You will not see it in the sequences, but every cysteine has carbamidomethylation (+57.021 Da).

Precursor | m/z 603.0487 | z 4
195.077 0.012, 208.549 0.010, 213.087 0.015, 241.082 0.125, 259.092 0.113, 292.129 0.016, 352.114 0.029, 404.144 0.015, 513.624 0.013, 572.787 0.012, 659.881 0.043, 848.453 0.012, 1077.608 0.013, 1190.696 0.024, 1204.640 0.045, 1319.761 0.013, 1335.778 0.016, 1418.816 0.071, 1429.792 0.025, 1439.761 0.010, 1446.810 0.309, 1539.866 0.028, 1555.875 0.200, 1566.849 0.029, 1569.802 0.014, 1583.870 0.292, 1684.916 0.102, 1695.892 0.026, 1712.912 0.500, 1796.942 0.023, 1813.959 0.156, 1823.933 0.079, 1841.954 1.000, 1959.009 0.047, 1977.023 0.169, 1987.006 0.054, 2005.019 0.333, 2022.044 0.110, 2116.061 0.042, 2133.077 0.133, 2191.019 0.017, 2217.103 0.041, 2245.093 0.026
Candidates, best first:
  LLRHRCQLLQQHEEYQEE: 99%
Molecular formula: C102H161N33O33S
Theoretical neutral mass: 2408.1655 Da
Error: +0.1 ppm
Cleavages seen: 9 of 17
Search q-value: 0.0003
Protein match: Hsp70-binding protein 1 (HSPBP1, Q9NZL4)
Residues: 320-337
Organism: Homo sapiens
Observed mass: 2408.166 Da
Order taken from the database: L1-L8
Fragment assignments: 1841.954 = b14+ | 1712.912 = b13+ | 2005.019 = b15+ | 1446.810 = b11+ | 1583.870 = b12+ | 1555.875 = a12+ | 1977.023 = a15+ | 1813.959 = a14+ | 2133.077 = b16+ | 259.092 = y2-H2O+ | 1684.916 = a13+ | 1823.933 = b14-H2O+ | 1418.816 = a11+ | 1987.006 = b15-H2O+ | 659.881 = b10++ | 2116.061 = b16-NH3+ | 1566.849 = b12-NH3+ | 2245.093 = b17-NH3+ | 1695.892 = b13-NH3+ | 1429.792 = b11-NH3+ | 1190.696 = b9+ | 292.129 = int. YQ | 1077.608 = b8+ | 848.453 = b13-NH3++

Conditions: The biological source of the sample is Homo sapiens. The sample: strain: HEK 293T cells (expression host); material: purified recombinant Sgk3 protein; extract: GluC digest. enzyme=Glu-C. Data were collected on Q Exactive. Fragment m/z values are singly charged equivalents where a charge could be assigned, and as recorded otherwise.